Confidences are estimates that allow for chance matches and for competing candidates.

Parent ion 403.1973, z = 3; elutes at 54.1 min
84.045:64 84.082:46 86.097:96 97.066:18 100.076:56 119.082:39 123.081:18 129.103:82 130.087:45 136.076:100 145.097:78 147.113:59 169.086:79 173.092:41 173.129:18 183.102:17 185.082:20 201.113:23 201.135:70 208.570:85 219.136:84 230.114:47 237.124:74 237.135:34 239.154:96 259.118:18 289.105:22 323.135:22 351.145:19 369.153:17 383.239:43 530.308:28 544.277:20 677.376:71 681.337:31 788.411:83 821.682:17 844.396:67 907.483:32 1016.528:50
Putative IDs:
* VTYYHYFSK, very high
Modifications: none
Formula: C60H78N12O15
Explained intensity: 24%
Backbone bonds with an ion: 4 of 8
Fragment assignments:
84.082 K-NH3 immonium
129.103 y1-H2O
130.087 y1-NH3
136.076 Y immonium
147.113 y1
173.129 a2
544.277 y4
681.337 y5
844.396 y6

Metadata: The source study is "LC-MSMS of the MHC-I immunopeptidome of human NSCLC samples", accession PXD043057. Sample from Homo sapiens. The sample: material: lung tumor tissue; clinical group: non-small cell lung carcinoma; extract: MHC class I immunoprecipitation (W6/32), eluted peptides. No digest: the peptides were measured without adding a protease. Source instrument: orbitrap.